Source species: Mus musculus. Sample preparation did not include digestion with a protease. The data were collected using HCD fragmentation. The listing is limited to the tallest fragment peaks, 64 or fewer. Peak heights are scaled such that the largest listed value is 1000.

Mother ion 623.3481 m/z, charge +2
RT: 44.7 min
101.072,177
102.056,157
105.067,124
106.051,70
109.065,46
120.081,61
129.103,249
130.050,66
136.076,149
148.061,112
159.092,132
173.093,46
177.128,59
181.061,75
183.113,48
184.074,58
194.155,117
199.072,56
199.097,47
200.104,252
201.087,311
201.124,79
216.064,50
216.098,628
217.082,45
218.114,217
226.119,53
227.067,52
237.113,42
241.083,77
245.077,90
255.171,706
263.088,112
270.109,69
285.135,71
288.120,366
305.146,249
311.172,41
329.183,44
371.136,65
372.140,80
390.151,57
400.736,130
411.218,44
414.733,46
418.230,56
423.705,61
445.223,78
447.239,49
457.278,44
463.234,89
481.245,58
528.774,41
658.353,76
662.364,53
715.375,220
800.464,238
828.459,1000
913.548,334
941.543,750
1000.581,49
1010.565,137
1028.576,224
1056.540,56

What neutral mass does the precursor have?
1244.682 Da, which is the difference m/z − 1.00728 multiplied by 2.

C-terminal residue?
Alanine [A].

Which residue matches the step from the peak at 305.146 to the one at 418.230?
Difference 113.084, in line with leucine or isoleucine (L/I) (residue mass 113.084).

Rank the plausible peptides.
AESRTLGIISQA (high)

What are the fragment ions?
- y2, 218.114
- y3, 305.146
- y4, 418.230
- b2, 201.087
- b3, 288.120
- b6, 658.353
- b7, 715.375
- b8, 828.459
- b8 2+, 414.733
- b9, 941.543
- b10, 1028.576
- y2-H2O, 200.104
- b3-H2O, 270.109
- b10-H2O, 1010.565
- a2, 173.093
- a8, 800.464
- a9, 913.548
- a10, 1000.581
- int(ISQ-H2O), 311.172
- int(ISQ), 329.183
- imm. Q, 101.072
- imm. E, 102.056